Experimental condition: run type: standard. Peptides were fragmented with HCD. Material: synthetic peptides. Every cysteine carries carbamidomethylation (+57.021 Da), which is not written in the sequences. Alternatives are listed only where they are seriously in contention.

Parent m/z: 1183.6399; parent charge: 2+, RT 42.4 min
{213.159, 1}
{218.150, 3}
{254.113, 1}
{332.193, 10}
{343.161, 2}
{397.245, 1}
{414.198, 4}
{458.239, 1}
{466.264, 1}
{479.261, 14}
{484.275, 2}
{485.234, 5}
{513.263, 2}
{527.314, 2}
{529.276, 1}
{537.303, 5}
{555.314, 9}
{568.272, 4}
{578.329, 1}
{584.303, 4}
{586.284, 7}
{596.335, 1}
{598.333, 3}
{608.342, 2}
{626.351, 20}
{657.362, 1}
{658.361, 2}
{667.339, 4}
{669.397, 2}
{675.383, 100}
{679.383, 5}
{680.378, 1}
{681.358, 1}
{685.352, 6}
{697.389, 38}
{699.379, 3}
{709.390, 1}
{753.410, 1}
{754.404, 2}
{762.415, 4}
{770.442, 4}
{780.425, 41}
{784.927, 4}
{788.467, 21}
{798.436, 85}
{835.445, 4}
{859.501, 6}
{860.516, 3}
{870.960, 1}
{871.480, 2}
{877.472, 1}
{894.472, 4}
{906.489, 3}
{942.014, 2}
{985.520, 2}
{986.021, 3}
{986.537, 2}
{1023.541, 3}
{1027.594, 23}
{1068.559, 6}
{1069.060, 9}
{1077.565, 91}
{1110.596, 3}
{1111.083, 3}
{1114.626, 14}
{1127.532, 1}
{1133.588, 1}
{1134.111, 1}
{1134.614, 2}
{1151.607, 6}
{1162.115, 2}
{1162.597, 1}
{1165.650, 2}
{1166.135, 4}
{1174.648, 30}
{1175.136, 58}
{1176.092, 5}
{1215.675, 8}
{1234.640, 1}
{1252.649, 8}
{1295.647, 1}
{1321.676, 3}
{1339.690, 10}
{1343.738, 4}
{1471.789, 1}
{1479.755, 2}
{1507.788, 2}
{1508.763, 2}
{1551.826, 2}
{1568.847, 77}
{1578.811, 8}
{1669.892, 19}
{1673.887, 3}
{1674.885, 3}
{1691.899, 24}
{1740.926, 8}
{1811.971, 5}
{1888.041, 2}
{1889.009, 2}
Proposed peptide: VLPSSAAATPQQTSPAALPVFNAK (0.99)
Formula: C106H172N28O33
Calculated mass: 2365.2642 Da
Precursor error: +0.5 ppm
Bond coverage: 20 of 23
Residues whose order the peaks leave open: P3-S4, P15-A16, A23-K24
Peak labels: b2 at 213.159; y2 at 218.150; y3 at 332.193; int PSSA at 343.161; b4 at 397.245; int QTSP at 414.198; int PVFN at 458.239; b5-18 at 466.264; y4 at 479.261; b5 at 484.275; int PSSAAA at 485.234; int PVFNA at 529.276; b6-18 at 537.303; b6 at 555.314; y5 at 578.329; y12^2 at 608.342; b7 at 626.351; y6-17 at 658.361; a8 at 669.397; y6 at 675.383; b8-18 at 679.383; b8 at 697.389; a9 at 770.442; b9-18 at 780.425; y15^2 at 784.927; y7 at 788.467; b9 at 798.436; y16^2 at 835.445; y8 at 859.501; y17^2 at 870.960; b10-18 at 877.472; y18^2 at 906.489; y19^2 at 942.014; y20^2 at 985.520; y20^2 isotope at 986.021; b11 at 1023.541; y10 at 1027.594; y22-18^2 at 1068.559; y22-17^2 at 1069.060; y22^2 at 1077.565; y11 at 1114.626; b12-18 at 1133.588; y23^2 at 1134.111; y23^2 isotope at 1134.614; b12 at 1151.607; prec-17^2 at 1175.136; y12 at 1215.675; b13-18 at 1234.640; b13 at 1252.649; b14-18 at 1321.676; b14 at 1339.690; y13 at 1343.738; y14 at 1471.789; b16 at 1507.788; y15-17 at 1551.826; y15 at 1568.847; b17 at 1578.811; y16 at 1669.892; b18-18 at 1673.887; b18-17 at 1674.885; b18 at 1691.899; y17 at 1740.926; y18 at 1811.971